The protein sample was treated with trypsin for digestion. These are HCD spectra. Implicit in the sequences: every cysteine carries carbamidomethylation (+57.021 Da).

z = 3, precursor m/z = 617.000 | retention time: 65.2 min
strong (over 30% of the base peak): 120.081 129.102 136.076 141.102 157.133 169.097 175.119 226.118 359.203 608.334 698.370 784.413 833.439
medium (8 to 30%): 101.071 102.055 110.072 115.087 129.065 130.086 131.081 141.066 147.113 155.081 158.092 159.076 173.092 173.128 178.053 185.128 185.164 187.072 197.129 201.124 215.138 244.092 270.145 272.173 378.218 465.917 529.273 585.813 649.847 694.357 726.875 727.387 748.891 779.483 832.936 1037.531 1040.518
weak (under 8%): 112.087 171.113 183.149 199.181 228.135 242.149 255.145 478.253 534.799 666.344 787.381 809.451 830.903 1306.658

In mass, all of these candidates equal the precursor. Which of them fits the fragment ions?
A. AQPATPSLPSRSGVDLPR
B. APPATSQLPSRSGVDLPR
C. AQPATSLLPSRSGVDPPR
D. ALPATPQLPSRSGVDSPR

D, peptide ALPATPQLPSRSGVDSPR.

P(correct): 0.99
Interpreted peaks:
698.37	y13++
359.20	y3
157.13	a2
833.44	y16++ isotope
175.12	y1
784.41	y15++
832.94	y16++
748.89	y14++
529.27	y10++
270.15	int PAT
101.07	Q immonium
1040.52	y10-NH3
185.13	b2
649.85	y12++
585.81	y11++
158.09	y1-NH3
272.17	y2
112.09	R-NH3 immonium
255.15	y2-NH3